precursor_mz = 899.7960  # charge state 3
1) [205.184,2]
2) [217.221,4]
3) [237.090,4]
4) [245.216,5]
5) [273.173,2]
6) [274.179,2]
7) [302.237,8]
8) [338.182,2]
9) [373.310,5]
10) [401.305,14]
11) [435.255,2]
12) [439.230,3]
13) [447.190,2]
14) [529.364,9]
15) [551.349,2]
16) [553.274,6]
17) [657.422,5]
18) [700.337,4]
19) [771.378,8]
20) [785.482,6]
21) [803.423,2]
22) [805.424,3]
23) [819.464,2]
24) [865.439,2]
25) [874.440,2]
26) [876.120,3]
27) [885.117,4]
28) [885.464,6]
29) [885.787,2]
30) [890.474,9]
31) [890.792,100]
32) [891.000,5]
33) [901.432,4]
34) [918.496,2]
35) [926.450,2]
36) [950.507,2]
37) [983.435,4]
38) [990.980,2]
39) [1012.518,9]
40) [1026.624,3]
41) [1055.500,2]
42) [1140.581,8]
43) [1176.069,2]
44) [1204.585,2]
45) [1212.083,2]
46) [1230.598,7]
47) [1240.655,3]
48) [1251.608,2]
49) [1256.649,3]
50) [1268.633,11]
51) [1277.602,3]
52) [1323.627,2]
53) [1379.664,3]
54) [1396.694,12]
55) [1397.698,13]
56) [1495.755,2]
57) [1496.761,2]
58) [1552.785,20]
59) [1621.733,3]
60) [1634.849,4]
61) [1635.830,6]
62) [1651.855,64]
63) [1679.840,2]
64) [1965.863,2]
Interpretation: NNRKFAN[Deamidated]SLVGVQQQLQAFNTYR
How sure: long shot, 35%
Other candidates: NN[Deamidated]RKFANSLVGVQQQLQAFNTYR - long shot, 30%; N[Deamidated]NRKFANSLVGVQQQLQAFNTYR - long shot, 30%
Same sequence; the site is what is uncertain.
Protein's organism: Homo sapiens; Observed mass: 2696.366 Da
Identified fragments, taking the likeliest candidate:
338.182 y2
439.230 y3
553.274 y4
700.337 y5
771.378 y6
1012.518 y8
1140.581 y9
1251.608 y10-NH3
1268.633 y10
1379.664 y11-NH3
1396.694 y11
1397.698 y11 iso1
1495.755 y12
1496.761 y12 iso1
1552.785 y13
1651.855 y14

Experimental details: This one is from Homo sapiens. Conditions of this sample: method: dimethyl labeling, reverse. Acquired with HCD fragmentation.